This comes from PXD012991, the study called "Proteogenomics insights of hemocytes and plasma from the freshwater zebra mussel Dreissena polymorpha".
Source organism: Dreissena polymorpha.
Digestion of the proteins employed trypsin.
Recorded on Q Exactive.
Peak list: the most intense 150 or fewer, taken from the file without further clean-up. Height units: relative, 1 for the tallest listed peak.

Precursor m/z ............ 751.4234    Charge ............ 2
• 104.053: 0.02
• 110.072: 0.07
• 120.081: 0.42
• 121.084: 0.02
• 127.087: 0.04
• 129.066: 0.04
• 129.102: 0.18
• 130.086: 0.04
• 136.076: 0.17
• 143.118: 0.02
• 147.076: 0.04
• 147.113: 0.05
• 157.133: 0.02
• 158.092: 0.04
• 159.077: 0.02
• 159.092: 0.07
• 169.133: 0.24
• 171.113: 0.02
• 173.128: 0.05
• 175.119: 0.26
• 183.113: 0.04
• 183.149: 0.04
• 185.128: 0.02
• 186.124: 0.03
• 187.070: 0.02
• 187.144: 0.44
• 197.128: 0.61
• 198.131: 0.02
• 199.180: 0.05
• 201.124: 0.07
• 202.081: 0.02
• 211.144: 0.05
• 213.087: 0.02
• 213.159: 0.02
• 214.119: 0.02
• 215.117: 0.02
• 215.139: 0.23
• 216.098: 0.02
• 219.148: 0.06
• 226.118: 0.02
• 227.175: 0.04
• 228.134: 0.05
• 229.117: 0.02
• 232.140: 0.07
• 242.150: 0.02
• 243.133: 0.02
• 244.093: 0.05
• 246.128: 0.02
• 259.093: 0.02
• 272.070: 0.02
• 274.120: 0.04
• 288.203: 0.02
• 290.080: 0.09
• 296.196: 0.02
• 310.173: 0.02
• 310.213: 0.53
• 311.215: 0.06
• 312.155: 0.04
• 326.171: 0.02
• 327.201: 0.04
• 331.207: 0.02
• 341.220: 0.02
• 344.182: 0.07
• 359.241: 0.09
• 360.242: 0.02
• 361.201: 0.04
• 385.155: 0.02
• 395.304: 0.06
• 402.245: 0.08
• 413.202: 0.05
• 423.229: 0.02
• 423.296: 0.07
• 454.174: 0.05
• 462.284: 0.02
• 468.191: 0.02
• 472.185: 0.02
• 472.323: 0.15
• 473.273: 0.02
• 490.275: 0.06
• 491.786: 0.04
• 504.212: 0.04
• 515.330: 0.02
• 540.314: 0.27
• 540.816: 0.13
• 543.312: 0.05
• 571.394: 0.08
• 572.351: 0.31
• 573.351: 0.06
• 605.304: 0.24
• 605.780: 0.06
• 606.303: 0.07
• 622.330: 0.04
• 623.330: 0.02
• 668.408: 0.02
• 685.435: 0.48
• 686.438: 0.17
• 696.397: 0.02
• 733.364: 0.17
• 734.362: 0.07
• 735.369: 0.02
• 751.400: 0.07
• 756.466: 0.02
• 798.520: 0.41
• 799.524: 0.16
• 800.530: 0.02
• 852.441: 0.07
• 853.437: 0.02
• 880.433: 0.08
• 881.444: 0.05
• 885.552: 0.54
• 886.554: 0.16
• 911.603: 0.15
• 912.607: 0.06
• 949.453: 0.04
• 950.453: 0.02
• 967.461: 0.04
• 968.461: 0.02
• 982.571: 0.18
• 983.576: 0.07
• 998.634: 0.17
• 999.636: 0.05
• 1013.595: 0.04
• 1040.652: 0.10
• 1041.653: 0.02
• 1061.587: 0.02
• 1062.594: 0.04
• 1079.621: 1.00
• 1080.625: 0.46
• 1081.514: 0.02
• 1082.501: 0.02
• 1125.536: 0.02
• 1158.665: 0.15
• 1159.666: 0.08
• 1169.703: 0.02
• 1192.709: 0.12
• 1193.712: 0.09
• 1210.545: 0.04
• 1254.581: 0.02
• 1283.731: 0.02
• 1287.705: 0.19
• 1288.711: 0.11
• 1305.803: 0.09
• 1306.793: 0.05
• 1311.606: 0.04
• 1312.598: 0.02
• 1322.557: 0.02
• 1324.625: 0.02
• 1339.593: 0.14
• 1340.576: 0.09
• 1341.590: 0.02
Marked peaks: 175.119 = y1, 232.140 = y2, 331.207 = y3, 402.245 = y4, 515.330 = y5, 572.351 = y6, 685.435 = y7, 798.520 = y8, 885.552 = y9, 998.634 = y10, 1158.665 = y11, 1287.705 = y12, 215.139 = b2, 344.182 = b3, 504.212 = b4, 158.092 = y1-NH3, 215.117 = y2-NH3, 668.408 = y7-NH3, 197.128 = b2-H2O, 326.171 = b3-H2O, 187.144 = a2, 228.134 = internal AVG, 242.150 = internal GLA, 341.220 = internal GLAV, 198.131 = b2-H2O 13C, 573.351 = y6 13C, 686.438 = y7 13C, 799.524 = y8 13C, 800.530 = y8 13C2, 886.554 = y9 13C, 999.636 = y10 13C, 1159.666 = y11 13C, 1288.711 = y12 13C
Suggested sequence: TIEC(cam)ISLIGLAVGR
Match probability: 99%
Mods: carbamidomethylation on C4
Calculated mass: 1500.8334 Da
Precursor mass error: -0.8 ppm
Explained intensity: 38%
Cleavages seen: 12 of 13
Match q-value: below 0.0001
Protein: Uncharacterized protein (DPMN_136702, A0A9D4G3B6)
Taxon: Dreissena polymorpha
Observed mass: 1500.832 Da
Order not fixed by the main ion series: T1-I2